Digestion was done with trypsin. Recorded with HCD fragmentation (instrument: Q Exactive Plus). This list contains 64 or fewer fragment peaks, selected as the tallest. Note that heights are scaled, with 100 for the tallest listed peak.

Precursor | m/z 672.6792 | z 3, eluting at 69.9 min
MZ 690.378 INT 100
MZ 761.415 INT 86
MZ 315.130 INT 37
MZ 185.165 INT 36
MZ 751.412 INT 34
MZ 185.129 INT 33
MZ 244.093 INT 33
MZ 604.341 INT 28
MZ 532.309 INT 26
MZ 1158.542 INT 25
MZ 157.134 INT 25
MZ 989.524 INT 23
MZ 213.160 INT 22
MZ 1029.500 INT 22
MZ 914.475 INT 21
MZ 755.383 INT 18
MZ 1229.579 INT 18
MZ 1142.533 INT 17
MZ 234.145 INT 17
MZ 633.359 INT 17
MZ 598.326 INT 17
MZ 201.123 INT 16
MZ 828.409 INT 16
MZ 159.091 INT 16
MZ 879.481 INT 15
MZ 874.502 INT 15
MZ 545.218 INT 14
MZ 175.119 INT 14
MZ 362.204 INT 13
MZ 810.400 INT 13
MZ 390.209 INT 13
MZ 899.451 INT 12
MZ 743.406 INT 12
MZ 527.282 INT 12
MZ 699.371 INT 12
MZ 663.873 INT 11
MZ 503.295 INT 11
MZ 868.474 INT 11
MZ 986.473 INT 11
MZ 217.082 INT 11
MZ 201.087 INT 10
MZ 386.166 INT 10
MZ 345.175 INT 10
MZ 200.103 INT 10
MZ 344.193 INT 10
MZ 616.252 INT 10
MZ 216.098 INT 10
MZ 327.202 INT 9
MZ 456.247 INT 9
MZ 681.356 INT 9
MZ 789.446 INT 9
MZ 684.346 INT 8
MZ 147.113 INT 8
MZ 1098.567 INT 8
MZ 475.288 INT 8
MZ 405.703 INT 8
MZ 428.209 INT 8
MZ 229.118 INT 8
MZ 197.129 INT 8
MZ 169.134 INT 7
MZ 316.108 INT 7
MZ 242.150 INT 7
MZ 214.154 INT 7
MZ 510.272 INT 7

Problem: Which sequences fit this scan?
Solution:
  IVNEAATEAQDLAGTGLQSK (prob. 0.99)

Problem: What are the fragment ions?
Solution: [(147.113, "y1"), (234.145, "y2"), (362.204, "y3"), (475.288, "y4"), (532.309, "y5"), (633.359, "y6"), (690.378, "y7"), (761.415, "y8"), (874.502, "y9"), (989.524, "y10"), (213.160, "b2"), (327.202, "b3"), (456.247, "b4"), (527.282, "b5"), (699.371, "b7"), (828.409, "b8"), (899.451, "b9"), (1142.533, "b11"), (344.193, "y3-18"), (345.175, "y3-17"), (743.406, "y8-18"), (681.356, "b7-18"), (810.400, "b8-18"), (185.165, "a2"), (200.103, "internal-AQ"), (201.087, "internal-EA"), (201.123, "internal-DL-28"), (214.154, "internal-LQ-28"), (216.098, "internal-QS"), (229.118, "internal-DL"), (242.150, "internal-LQ"), (244.093, "internal-NE"), (315.130, "internal-NEA"), (386.166, "internal-NEAA")]
Further peaks fit a co-eluting peptide: IAEDYFTLTNR (2+), giving y1 175.119, b2 185.129, y3 390.209, y4 503.295, y5 604.341, y6 751.412, y7 914.475, y8 1029.500, y9 1158.542, y10 1229.579